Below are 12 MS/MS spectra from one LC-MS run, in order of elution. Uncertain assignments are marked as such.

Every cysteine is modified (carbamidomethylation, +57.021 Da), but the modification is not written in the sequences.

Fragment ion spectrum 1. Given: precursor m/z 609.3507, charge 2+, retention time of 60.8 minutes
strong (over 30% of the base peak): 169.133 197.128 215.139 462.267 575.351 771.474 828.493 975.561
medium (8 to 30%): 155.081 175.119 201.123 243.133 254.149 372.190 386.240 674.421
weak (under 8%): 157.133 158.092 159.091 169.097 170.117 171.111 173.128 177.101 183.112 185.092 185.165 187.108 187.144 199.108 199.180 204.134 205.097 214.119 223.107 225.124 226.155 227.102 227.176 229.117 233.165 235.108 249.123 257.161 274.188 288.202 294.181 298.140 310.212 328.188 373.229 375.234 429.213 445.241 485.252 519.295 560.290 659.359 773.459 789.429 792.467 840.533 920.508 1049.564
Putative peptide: EIFGPVLSTVR (confident, 99%)
Modifications: none; Calculated monoisotopic mass: 1216.6816 Da; Cleavages seen: 9 of 10; Specificity: one end was not made by the enzyme
Annotation: 175.12: y1 +R | 274.19: y2 +V | 375.23: y3 +T | 462.27: y4 +S | 575.35: y5 +L | 674.42: y6 +V | 771.47: y7 +P | 386.24: y7^2 | 828.49: y8 +G | 975.56: y9 +F | 243.13: b2 +EI | 158.09: y1-17 | 257.16: y2-17 | 445.24: y4-17 | 225.12: b2-18 | 372.19: b3-18 | 429.21: b4-18 | 215.14: a2 | 155.08: internal GP | 169.13: internal PV-28 | 173.13: internal LS-28 | 177.10: internal FG-28 | 183.11: internal LS-18 | 197.13: internal PV | 201.12: internal LS | 205.10: internal FG | 254.15: internal GPV | 310.21: internal PVL

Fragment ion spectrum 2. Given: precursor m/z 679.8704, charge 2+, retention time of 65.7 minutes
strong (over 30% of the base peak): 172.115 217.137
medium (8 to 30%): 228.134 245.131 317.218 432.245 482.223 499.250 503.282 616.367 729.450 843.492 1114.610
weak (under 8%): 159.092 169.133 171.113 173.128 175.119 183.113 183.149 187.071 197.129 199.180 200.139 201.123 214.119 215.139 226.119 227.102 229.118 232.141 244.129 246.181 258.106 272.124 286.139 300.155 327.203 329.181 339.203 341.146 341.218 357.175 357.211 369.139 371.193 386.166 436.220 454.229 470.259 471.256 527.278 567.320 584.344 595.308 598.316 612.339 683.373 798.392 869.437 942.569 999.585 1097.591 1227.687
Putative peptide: MLN[Deamidated]GVNILADAVK (confident, 99%)
Modifications: deamidation on N3; Calculated monoisotopic mass: 1357.7275 Da; Cleavages seen: 11 of 12
Annotation: 246.18: y2 +VK | 317.22: y3 +A | 432.25: y4 +D | 503.28: y5 +A | 616.37: y6 +L | 729.45: y7 +I | 843.49: y8 +N | 942.57: y9 +V | 999.59: y10 +G | 1114.61: y11 +N[Deamidated] | 1227.69: y12 +L | 245.13: b2 +ML | 1097.59: y11-17 | 217.14: a2 | 171.11: internal AV | 187.07: internal AD | 200.14: internal NI-28 | 201.12: internal LN[Deamidated]-28 | 214.12: internal VN | 228.13: internal NI | 229.12: internal LN[Deamidated] | 258.11: internal ADA | 272.12: internal N[Deamidated]GV | 286.14: internal LN[Deamidated]G | 300.16: internal LAD | 327.20: internal VNI | 341.22: internal NIL | 357.18: internal ADAV | 371.19: internal LADA | 386.17: internal N[Deamidated]GVN

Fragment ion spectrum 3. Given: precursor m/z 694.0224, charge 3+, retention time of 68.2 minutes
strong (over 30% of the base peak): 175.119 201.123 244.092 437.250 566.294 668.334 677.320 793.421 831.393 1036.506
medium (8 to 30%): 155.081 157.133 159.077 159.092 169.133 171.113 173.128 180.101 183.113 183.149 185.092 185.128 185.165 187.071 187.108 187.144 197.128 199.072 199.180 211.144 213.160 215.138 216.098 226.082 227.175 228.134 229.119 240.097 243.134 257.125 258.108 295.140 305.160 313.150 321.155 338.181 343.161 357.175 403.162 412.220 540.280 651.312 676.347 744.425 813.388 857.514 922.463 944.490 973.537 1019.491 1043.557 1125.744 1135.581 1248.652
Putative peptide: GPSAVQQYLVNEVQEVYR selected as M+1 (confident, 99%)
Modifications: none; Calculated monoisotopic mass: 2078.0433 Da; Cleavages seen: 14 of 17
Annotation: 175.12: y1 +R | 338.18: y2 +Y | 437.25: y3 +V | 566.29: y4 +E | 793.42: y6 +VQ | 922.46: y7 +E | 1036.51: y8 +N | 1135.58: y9 +V | 1248.65: y10 +L | 155.08: b2 +GP | 313.15: b4 +SA | 412.22: b5 +V | 540.28: b6 +Q | 668.33: b7 +Q | 831.39: b8 +Y | 944.49: b9 +L | 1043.56: b10 +V | 321.16: y2-17 | 676.35: y5-18 | 677.32: y5-17 | 1019.49: y8-17 | 295.14: b4-18 | 651.31: b7-17 | 813.39: b8-18 | 159.08: internal SA | 171.11: internal AV | 185.09: internal PS | 185.17: internal LV-28 | 201.12: internal EV-28 | 213.16: internal LV | 216.10: internal NE-28 | 226.08: internal NE-18 | 228.13: internal VQ | 229.12: internal EV | 240.10: internal QE-18 | 244.09: internal NE | 257.13: internal QQ | 258.11: internal QE | 343.16: internal VNE | 357.18: internal EVQ

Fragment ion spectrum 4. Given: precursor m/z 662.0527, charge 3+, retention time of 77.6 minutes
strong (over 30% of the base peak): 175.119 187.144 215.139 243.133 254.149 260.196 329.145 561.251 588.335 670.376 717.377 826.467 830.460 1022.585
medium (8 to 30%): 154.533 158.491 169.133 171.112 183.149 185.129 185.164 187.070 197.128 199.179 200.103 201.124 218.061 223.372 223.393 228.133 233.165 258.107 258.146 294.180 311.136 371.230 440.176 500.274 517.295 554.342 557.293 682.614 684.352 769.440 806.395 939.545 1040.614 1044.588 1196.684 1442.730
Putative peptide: KLAEDIVGLTLLEAQELK selected as M+1 (confident, 99%)
Modifications: none; Calculated monoisotopic mass: 1982.1300 Da; Cleavages seen: 10 of 17
Annotation: 260.20: y2 +LK | 517.30: y4 +QE | 588.34: y5 +A | 717.38: y6 +E | 830.46: y7 +L | 1044.59: y9 +TL | 557.29: b5 | 670.38: b6 +I | 769.44: b7 +V | 826.47: b8 +G | 939.55: b9 +L | 371.23: y3-18 | 500.27: y4-17 | 1196.68: y11-18 | 1022.59: b10-18 | 171.11: internal GL | 185.13: internal LA | 187.14: internal LT-28 | 197.13: internal LT-18 | 200.10: internal AQ | 215.14: internal LT | 243.13: internal LE | 258.11: internal QE | 311.14: internal EAQ-18 | 329.15: internal EAQ

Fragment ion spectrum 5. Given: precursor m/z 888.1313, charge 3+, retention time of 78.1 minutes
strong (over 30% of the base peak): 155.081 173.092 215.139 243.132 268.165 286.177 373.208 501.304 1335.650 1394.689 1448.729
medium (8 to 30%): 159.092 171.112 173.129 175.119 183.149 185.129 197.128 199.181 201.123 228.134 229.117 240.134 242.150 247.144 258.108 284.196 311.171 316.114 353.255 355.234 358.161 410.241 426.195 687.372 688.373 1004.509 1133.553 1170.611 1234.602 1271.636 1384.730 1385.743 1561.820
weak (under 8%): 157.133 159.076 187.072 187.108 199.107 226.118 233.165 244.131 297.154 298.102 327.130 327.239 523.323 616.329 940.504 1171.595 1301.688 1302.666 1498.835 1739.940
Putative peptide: TALEDAASVAGLLITTEAM[Oxidation]VADKPEK selected as M+2 (fairly confident, 90%)
Modifications: oxidation on M19; Calculated monoisotopic mass: 2659.3626 Da; Cleavages seen: 12 of 25
Annotation: 373.21: y3 +PEK | 187.11: y3^2 | 501.30: y4 +K | 616.33: y5 +D | 687.37: y6 +A | 1004.51: y9 +AM[Oxidation]V | 1133.55: y10 +E | 1234.60: y11 +T | 1335.65: y12 +T | 1448.73: y13 +I | 1561.82: y14 +L | 173.09: b2 +TA | 286.18: b3 +L | 242.15: y4-18^2 | 1384.73: y13-64 | 155.08: b2-18 | 268.17: b3-18 | 157.13: internal AL-28 | 159.08: internal AS | 171.11: internal VA | 185.13: internal AL | 187.07: internal DA | 197.13: internal IT-18 | 215.14: internal IT | 228.13: internal VAG | 243.13: internal LE | 244.13: internal DK | 258.11: internal DAA | 284.20: internal GLL | 298.10: internal EDA-18 | 316.11: internal EDA | 355.23: internal AGLL | 358.16: internal LED | 688.37: y6+i | 1385.74: y13-64+i

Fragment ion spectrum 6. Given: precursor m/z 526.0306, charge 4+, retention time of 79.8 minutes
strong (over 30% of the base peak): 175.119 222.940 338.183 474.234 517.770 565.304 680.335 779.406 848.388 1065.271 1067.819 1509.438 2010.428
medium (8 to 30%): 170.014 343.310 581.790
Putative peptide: FRDEGKDVLLFVDNIYR selected as M+2 (fairly confident, 90%)
Modifications: none; Calculated monoisotopic mass: 2098.0847 Da; Cleavages seen: 7 of 16
Annotation: 175.12: y1 +R | 338.18: y2 +Y | 565.30: y4 +NI | 680.34: y5 +D | 779.41: y6 +V | 848.39: b7 | 474.23: b8^2 +V

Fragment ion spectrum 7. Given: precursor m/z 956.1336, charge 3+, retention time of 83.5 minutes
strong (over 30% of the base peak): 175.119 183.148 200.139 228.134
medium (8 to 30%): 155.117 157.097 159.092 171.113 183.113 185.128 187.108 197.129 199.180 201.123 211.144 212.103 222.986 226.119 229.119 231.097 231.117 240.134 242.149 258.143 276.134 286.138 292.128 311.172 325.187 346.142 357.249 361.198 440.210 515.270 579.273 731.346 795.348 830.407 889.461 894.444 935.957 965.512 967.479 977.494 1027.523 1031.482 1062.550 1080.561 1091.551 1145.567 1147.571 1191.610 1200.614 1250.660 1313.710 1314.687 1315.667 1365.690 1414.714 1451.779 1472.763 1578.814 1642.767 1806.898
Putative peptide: NITEYGAFVDLGGVDGLLHVTDM[Oxidation]AWR selected as M+1 (fairly confident, 90%)
Modifications: oxidation on M23; Calculated monoisotopic mass: 2864.3803 Da; Cleavages seen: 8 of 25
Annotation: 175.12: y1 +R | 361.20: y2 +W | 579.27: y4 +M[Oxidation]A | 795.35: y6 +TD | 1031.48: y8 +HV | 1314.69: y11 +GLL | 935.96: y17^2 | 228.13: b2 +NI | 515.27: y4-64 | 967.48: y8-64 | 1080.56: y9-64 | 1250.66: y11-64 | 1365.69: y12-64 | 1578.81: y15-64 | 311.17: b3-18 | 440.21: b4-18 | 731.35: b7-18 | 977.49: b19-18^2 | 1027.52: b20-17^2 | 200.14: a2 | 276.13: internal GAF | 286.14: internal DLG | 292.13: internal YGA | 159.09: W immonium

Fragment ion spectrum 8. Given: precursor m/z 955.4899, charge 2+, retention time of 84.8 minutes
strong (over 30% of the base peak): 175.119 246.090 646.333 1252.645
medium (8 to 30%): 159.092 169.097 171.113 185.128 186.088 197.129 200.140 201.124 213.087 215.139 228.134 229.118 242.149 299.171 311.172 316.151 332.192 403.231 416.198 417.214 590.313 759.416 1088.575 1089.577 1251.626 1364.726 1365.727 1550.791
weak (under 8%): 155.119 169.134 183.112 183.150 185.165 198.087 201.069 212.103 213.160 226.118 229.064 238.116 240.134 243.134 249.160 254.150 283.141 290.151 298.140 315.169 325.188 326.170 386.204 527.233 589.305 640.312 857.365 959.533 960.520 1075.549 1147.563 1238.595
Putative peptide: MNIGQIYETVLGWAGQK selected as M+2 (fairly confident, 95%)
Modifications: none; Calculated monoisotopic mass: 1906.9611 Da; Cleavages seen: 11 of 16
Annotation: 332.19: y3 +GQK | 403.23: y4 +A | 589.31: y5 +W | 646.33: y6 +G | 759.42: y7 +L | 959.53: y9 +TV | 1088.58: y10 +E | 1251.63: y11 +Y | 1364.73: y12 +I | 246.09: b2 +MN | 416.20: b4 +IG | 315.17: y3-17 | 386.20: y4-17 | 229.06: b2-17 | 527.23: b5-17 | 640.31: b6-17 | 299.17: internal IGQ | 159.09: W immonium | 590.31: y5+i | 1089.58: y10+i | 1365.73: y12+i

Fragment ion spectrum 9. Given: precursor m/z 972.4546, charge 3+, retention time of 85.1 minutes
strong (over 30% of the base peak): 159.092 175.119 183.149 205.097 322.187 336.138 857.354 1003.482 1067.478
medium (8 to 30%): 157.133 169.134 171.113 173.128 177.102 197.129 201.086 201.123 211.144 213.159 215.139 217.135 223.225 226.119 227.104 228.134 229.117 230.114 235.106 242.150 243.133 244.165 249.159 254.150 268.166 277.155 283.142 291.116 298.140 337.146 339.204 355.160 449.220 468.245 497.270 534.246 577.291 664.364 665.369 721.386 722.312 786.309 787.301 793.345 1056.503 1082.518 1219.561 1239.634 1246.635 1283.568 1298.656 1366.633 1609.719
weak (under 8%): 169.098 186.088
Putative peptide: GFMLQPVGPEALGWFSEPIASM[Oxidation]DDFR selected as M+2 (leaning, 65%); else GFMLQ[Deamidated]PVGPEALGWFSEPIASM[Oxidation]DDFR selected as M+1 (doubtful, 25%)
The 1 Da shift has two readings: isotope or deamidation.
Annotation for the first candidate: 175.12: y1 +R | 322.19: y2 +F | 786.31: y6 | 857.35: y7 +A | 1067.48: y9 +PI | 534.25: y9^2 | 1283.57: y11 +SE | 205.10: b2 +GF | 336.14: b3 +M | 449.22: b4 +L | 722.31: y6-64 | 793.35: y7-64 | 1003.48: y9-64 | 1219.56: y11-64 | 1366.63: y12-64 | 1609.72: y14-64 | 177.10: a2 | 242.15: internal ALG | 254.15: internal PVG | 298.14: internal PEA | 339.20: internal LQP | 355.16: internal GPEA | 468.25: internal PEALG | 159.09: W immonium

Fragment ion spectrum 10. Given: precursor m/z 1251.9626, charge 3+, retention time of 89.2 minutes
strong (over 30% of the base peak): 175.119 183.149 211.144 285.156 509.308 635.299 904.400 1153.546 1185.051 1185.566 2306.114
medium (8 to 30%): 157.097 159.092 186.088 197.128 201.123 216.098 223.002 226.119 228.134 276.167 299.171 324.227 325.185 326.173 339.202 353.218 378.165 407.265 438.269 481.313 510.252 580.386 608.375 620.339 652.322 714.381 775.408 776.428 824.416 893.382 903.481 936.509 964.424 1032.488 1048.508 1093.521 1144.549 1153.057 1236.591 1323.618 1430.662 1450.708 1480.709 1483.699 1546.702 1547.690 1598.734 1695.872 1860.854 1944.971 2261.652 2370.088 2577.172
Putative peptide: GVQPLLNAVVDYLPSPLDVVDYM[Oxidation]GFKPGDETETR selected as M+3 (fairly confident, 85%)
Modifications: oxidation on M23; Calculated monoisotopic mass: 3749.8498 Da; Cleavages seen: 10 of 33
Annotation: 175.12: y1 +R | 276.17: y2 +T | 635.30: y5 +ETE | 904.40: y8 +PGD | 1032.49: y9 +K | 1236.59: y11 +GF | 1185.05: y21^2 | 157.10: b2 +GV | 285.16: b3 +Q | 608.38: b6 +PLL | 1153.06: y21-64^2 | 776.43: b8-17 | 580.39: a6 | 299.17: internal LNA | 324.23: internal PLL | 325.19: internal VQP | 326.17: internal PLD | 339.20: internal QPL | 378.17: internal VDY | 438.27: internal VQPL | 509.31: internal PLLNA | 510.25: internal PSPLD

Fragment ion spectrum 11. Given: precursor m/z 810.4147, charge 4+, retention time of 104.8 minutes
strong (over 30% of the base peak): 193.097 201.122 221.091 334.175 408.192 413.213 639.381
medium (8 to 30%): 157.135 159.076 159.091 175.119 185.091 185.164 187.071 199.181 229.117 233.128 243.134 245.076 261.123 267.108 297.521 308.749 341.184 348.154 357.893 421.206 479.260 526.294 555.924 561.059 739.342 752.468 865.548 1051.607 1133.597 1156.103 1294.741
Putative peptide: GYLSPYFVTNPDKMTTELEDAIILLHEK selected as M+1 (fairly confident, 85%)
Modifications: none; Calculated monoisotopic mass: 3236.6315 Da; Cleavages seen: 10 of 27
Annotation: 413.21: y3 +HEK | 526.29: y4 +L | 639.38: y5 +L | 752.47: y6 +I | 865.55: y7 +I | 1051.61: y9 +DA | 1156.10: y20^2 | 221.09: b2 +GY | 334.18: b3 +L | 421.21: b4 +S | 193.10: a2 | 159.08: internal DA-28 | 185.09: internal SP | 187.07: internal DA | 201.12: internal LS | 233.13: internal PY-28 | 243.13: internal EL | 245.08: internal ED | 261.12: internal PY | 267.11: internal HE | 341.18: internal PDK | 348.15: internal SPY | 408.19: internal PYF

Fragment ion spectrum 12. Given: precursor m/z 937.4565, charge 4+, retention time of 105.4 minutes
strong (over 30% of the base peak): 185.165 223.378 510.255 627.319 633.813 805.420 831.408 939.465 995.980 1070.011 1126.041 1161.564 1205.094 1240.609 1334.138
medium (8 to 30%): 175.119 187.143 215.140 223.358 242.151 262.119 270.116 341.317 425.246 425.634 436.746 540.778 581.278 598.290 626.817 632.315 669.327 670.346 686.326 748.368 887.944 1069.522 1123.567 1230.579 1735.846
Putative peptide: VM[Oxidation]RPGEPPTVDAASALFDTLFFDSERYDLSAVGR selected as M+1 (fairly confident, 85%); else VMRP[Oxidation]GEPPTVDAASALFDTLFFDSERYDLSAVGR selected as M+1 (doubtful, 5%)
The fragments leave the site open.
Modifications: oxidation on M2; Calculated monoisotopic mass: 3744.8094 Da; Cleavages seen: 13 of 33
Annotation for the first candidate: 175.12: y1 +R | 626.82: y11^2 | 831.41: y14^2 +FFD | 887.94: y15^2 +L | 995.98: y17^2 +DT | 1069.52: y18^2 +F | 1126.04: y19^2 +L | 1161.56: y20^2 +A | 1205.09: y21^2 +S | 1240.61: y22^2 +A | 686.33: b6 | 540.78: b10^2 | 598.29: b11^2 +D | 633.81: b12^2 +A | 669.33: b13^2 +A | 748.37: b15^2 +SA | 187.14: internal TL-28 | 215.14: internal TL | 510.26: internal PPTVD | 627.32: y11^2+i

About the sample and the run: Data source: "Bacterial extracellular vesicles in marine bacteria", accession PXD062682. Seawater (~6 m) pre-filtered at 3 µm; cells collected on 0.22 µm filters; filtrate concentrated by tangential flow filtration (100 kDa), BEVs purified on an iodixanol gradient; proteins TCA-precipitated, reduced, alkylated, trypsin-digested; label-free LC-MS/MS on Q Exactive. Sample details: organism: marine metagenome; setting: surface seawater, about 6 m depth, South Pacific Ocean. The sample was digested using trypsin. Instrument: Q Exactive HF; fragmentation: HCD.